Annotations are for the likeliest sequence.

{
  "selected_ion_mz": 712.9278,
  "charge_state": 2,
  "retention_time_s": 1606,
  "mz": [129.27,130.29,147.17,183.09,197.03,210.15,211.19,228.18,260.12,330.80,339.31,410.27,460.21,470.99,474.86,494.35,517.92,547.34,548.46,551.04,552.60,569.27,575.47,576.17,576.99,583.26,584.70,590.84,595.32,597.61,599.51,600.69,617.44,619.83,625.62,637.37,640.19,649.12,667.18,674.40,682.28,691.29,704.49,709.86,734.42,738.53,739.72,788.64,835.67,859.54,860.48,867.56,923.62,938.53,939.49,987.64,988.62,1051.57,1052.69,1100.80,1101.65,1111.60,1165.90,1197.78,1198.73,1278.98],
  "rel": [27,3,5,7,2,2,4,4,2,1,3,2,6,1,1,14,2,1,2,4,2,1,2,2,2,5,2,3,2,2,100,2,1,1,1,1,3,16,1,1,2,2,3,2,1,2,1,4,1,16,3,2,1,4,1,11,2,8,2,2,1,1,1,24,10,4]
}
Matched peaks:
147.17 y(1)
460.21 y(4)
788.64 y(7)
859.54 y(8)
987.64 y(9)
494.35 y(9)²⁺
1100.80 y(10)
551.04 y(10)²⁺
1197.78 y(11)
599.51 y(11)²⁺
649.12 y(12)²⁺
228.18 b(2)
129.27 y(1)-H2O
211.19 b(2)-NH3
410.27 a(4)
860.48 y(8) isotope
988.62 y(9) isotope
1101.65 y(10) isotope
1198.73 y(11) isotope
Leading candidate: KVPLKANVDEAIK
Confidence: 99%
Modified residues: none; Chemical formula: C64H113N17O19; Precursor error: +0.8 ppm; Intensity explained: 72%; Organism: Methylorubrum extorquens; Neutral mass: 1423.841 Da; Residues whose order the peaks leave open: N7-D9, E10-I12

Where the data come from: Source species: Methylorubrum extorquens PA1. The sample was digested using trypsin. Note that the data were acquired on Orbitrap Fusion with HCD fragmentation. Low-resolution MS/MS; allow 0.5 m/z on fragment masses.